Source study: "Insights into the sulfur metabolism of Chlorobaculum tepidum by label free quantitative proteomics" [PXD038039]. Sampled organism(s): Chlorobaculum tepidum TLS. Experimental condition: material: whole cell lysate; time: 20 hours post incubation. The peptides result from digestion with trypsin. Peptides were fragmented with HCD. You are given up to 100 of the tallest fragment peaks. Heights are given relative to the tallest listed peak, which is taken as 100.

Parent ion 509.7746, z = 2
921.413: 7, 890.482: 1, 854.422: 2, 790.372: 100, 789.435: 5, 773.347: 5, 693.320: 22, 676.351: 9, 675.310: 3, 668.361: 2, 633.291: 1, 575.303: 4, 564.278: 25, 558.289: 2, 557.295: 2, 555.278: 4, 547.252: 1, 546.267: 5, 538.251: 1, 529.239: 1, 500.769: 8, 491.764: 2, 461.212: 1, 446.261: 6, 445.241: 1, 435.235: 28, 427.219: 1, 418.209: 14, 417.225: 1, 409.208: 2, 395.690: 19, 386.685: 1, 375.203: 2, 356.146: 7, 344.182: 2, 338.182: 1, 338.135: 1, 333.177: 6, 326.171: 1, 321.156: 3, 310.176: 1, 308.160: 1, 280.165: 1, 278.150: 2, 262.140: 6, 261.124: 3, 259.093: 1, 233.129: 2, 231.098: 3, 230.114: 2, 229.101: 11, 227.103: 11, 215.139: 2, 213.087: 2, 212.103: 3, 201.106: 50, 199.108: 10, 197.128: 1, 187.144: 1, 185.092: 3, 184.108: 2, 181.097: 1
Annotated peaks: 262.140 is y2, 333.177 is y3, 446.261 is y4, 575.303 is y5, 676.351 is y6, 789.435 is y7, 890.482 is y8, 230.114 is b2, 557.295 is y5-H2O, 212.103 is b2-H2O, 213.087 is b2-NH3, 326.171 is b3-NH3, 427.219 is b4-NH3, 555.278 is b5-H2O, 668.361 is b6-H2O, 854.422 is b8-H2O, 500.769 is precursor-H2O(2+)
Leading candidate: QTLTEIADK - fairly high
Modified residues: none; Formula: C43H75N11O17; Precursor error: +0.4 ppm; Bonds covered: 7 of 8; Taxon: Chlorobaculum tepidum